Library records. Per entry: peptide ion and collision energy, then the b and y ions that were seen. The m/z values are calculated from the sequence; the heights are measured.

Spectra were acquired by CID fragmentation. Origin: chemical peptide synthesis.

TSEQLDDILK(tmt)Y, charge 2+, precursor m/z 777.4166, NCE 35
446.188	2 (b4)
539.339	33 (y2)
559.272	5 (b5)
618.855	3 (y8 2+)
652.423	36 (y3)
674.299	8 (b6)
683.377	2 (y9 2+)
686.880	100 (b10 2+)
765.507	5 (y4)
789.326	3 (b7)
880.534	7 (y5)
902.410	16 (b8)
995.561	15 (y6)
1015.494	14 (b9)
1108.645	6 (y7)
1236.704	1 (y8)

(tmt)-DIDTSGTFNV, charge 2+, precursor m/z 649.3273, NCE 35
232.129	24 (y2)
345.197	11 (b1)
379.198	16 (y3)
458.281	11 (b2)
480.245	4 (y4)
537.267	16 (y5)
573.308	27 (b3)
624.299	20 (y6)
674.356	31 (b4)
725.346	9 (y7)
761.388	31 (b5)
818.409	13 (b6)
840.373	2 (y8)
919.457	76 (b7)
953.457	7 (y9)
1066.525	100 (b8)
1180.568	4 (b9)

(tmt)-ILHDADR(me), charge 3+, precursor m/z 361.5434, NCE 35
188.103	3 (y3 2+)
189.135	26 (y1)
245.616	1 (y4 2+)
297.202	48 (b3 2+)
304.162	9 (y2)
314.146	20 (y5 2+)
343.254	28 (b1)
354.716	41 (b4 2+)
370.688	4 (y6 2+)
375.199	31 (y3)
390.234	8 (b5 2+)
447.748	13 (b6 2+)
456.338	100 (b2)
490.226	87 (y4)
593.397	2 (b3)
627.284	2 (y5)

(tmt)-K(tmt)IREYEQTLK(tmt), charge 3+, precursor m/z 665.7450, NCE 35
350.760	8 (b2 2+)
376.276	65 (y1)
428.810	23 (b3 2+)
489.360	38 (y2)
493.332	19 (b4 2+)
505.790	8 (y6 2+)
570.311	4 (y7 2+)
574.863	8 (b5 2+)
587.428	27 (b1)
590.407	35 (y3)
639.385	100 (b6 2+)
648.361	35 (y8 2+)
700.512	23 (b2)
703.414	35 (b7 2+)
704.904	31 (y9 2+)
718.466	58 (y4)
753.938	35 (b8 2+)
810.480	50 (b9 2+)
847.509	8 (y5)
856.613	4 (b3)
985.656	4 (b4)
1010.572	19 (y6)
1139.615	12 (y7)
1277.762	8 (b6)

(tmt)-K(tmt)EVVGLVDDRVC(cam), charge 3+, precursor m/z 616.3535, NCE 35
179.048	1 (y1)
278.117	2 (y2)
294.218	5 (b1 2+)
358.739	53 (b2 2+)
408.273	39 (b3 2+)
434.218	21 (y3)
457.807	33 (b4 2+)
486.318	22 (b5 2+)
542.860	29 (b6 2+)
549.245	82 (y4)
566.295	2 (y10 2+)
587.428	4 (b1)
592.394	11 (b7 2+)
649.908	100 (b8 2+)
664.272	8 (y5)
707.421	45 (b9 2+)
716.471	5 (b2)
763.340	12 (y6)
785.472	2 (b10 2+)
815.539	3 (b3)
835.006	2 (b11 2+)
876.424	4 (y7)
914.608	2 (b4)
933.446	17 (y8)
971.629	2 (b5)
1032.514	10 (y9)
1084.713	1 (b6)
1131.583	4 (y10)
1260.625	2 (y11)

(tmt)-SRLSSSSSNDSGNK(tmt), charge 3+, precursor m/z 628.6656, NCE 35
188.642	1 (y1 2+)
237.155	4 (b2 2+)
245.663	1 (y2 2+)
274.174	1 (y3 2+)
293.697	4 (b3 2+)
317.202	4 (b1)
317.690	3 (y4 2+)
337.213	3 (b4 2+)
375.203	7 (y5 2+)
376.276	46 (y1)
380.729	3 (b5 2+)
424.245	11 (b6 2+)
432.225	5 (y6 2+)
467.761	19 (b7 2+)
473.303	18 (b2)
475.741	7 (y7 2+)
490.319	35 (y2)
511.277	26 (b8 2+)
547.340	84 (y3)
562.773	12 (y9 2+)
568.299	99 (b9 2+)
586.387	24 (b3)
606.289	7 (y10 2+)
634.372	100 (y4)
669.328	58 (b11 2+)
673.419	7 (b4)
697.839	27 (b12 2+)
706.347	5 (y12 2+)
749.399	31 (y5)
754.861	58 (b13 2+)
760.451	4 (b5)
784.397	4 (y13 2+)
847.484	14 (b6)
863.442	89 (y6)
934.516	11 (b7)
950.474	8 (y7)
1021.548	11 (b8)
1037.506	4 (y8)
1124.538	1 (y9)
1135.590	7 (b9)
1250.617	8 (b10)

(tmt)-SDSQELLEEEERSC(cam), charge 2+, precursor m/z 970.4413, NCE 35
317.202	7 (b1)
422.182	20 (y3)
432.229	89 (b2)
519.261	12 (b3)
526.222	1 (y8 2+)
551.224	52 (y4)
647.320	27 (b4)
680.267	35 (y5)
776.362	89 (b5)
809.309	54 (y6)
837.905	78 (b12 2+)
881.421	44 (b13 2+)
889.446	82 (b6)
938.352	51 (y7)
1002.531	59 (b7)
1051.436	37 (y8)
1131.573	74 (b8)
1164.520	57 (y9)
1260.616	45 (b9)
1293.563	18 (y10)
1389.658	46 (b10)
1421.621	6 (y11)
1508.653	100 (y12)
1518.701	21 (b11)
1623.680	11 (y13)

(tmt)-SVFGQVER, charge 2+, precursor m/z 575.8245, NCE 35
175.119	27 (y1)
304.162	4 (y2)
317.202	30 (b1)
368.193	4 (y6 2+)
403.230	7 (y3)
416.271	37 (b2)
417.727	7 (y7 2+)
531.289	7 (y4)
563.339	42 (b3)
588.310	23 (y5)
620.361	15 (b4)
735.378	49 (y6)
748.419	87 (b5)
834.447	32 (y7)
847.488	57 (b6)
976.530	100 (b7)

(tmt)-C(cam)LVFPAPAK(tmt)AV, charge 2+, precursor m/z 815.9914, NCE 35
390.201	23 (b1)
503.285	35 (b2)
515.318	1 (y8 2+)
546.381	5 (y3)
602.353	81 (b3)
617.418	1 (y4)
714.471	36 (y5)
721.933	31 (b9 2+)
749.422	79 (b4)
757.452	31 (b10 2+)
785.508	8 (y6)
846.474	2 (b5)
882.561	100 (y7)
917.512	15 (b6)
1029.629	64 (y8)
1085.602	2 (b8)
1128.698	18 (y9)
1241.782	10 (y10)

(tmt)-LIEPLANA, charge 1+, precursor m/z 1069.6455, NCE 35
343.254	14 (b1)
456.338	25 (b2)
485.272	11 (y5)
585.381	100 (b3)
614.314	2 (y6)
682.434	10 (b4)
727.398	2 (y7)
795.518	42 (b5)
866.555	62 (b6)
980.598	45 (b7)

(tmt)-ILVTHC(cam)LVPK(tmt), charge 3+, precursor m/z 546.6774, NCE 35
376.276	4 (y1)
397.260	8 (b5 2+)
423.259	1 (y5 2+)
473.328	100 (y2)
477.276	32 (b6 2+)
491.789	2 (y6 2+)
533.818	29 (b7 2+)
555.407	2 (b3)
572.397	15 (y3)
583.352	63 (b8 2+)
656.454	6 (b4)
685.481	10 (y4)
793.513	6 (b5)
845.512	4 (y5)